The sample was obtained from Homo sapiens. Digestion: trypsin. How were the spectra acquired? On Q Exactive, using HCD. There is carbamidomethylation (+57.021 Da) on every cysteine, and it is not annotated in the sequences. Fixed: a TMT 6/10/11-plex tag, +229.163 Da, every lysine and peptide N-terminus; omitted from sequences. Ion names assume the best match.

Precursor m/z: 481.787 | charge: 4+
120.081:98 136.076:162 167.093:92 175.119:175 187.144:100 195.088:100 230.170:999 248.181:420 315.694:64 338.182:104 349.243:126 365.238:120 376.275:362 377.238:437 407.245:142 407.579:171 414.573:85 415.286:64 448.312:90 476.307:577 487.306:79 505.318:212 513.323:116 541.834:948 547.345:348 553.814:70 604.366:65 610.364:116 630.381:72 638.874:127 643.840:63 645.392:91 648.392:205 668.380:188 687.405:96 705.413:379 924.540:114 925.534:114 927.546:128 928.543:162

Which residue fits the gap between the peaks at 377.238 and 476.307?
The gap amounts to 99.069; the matching residue is valine (V) at residue mass 99.068.

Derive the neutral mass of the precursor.
The expression (m/z − 1.00728) × 4 evaluates to 1923.119 Da.

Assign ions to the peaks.
376.275 -> y1, 505.318 -> y2, 668.380 -> y3, 513.323 -> y4(2+), 541.834 -> y5(2+), 610.364 -> y6(2+), 407.245 -> y6(3+), 638.874 -> y7(2+), 377.238 -> b1, 476.307 -> b2, 547.345 -> b3, 648.392 -> b4, 705.413 -> b5, 487.306 -> y2-H2O, 630.381 -> b4-H2O, 687.405 -> b5-H2O, 349.243 -> a1, 448.312 -> a2, 167.093 -> int(GH-CO), 195.088 -> int(GH), 415.286 -> int(GK), 120.081 -> imm F, 136.076 -> imm Y, 230.170 -> intact tag, 407.579 -> y6(3+) M+1

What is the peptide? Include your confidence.
1. FVATGHGKYEK 99%

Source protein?
Lymphocyte-specific protein 1 (LSP1, P33241), residues 320 to 330.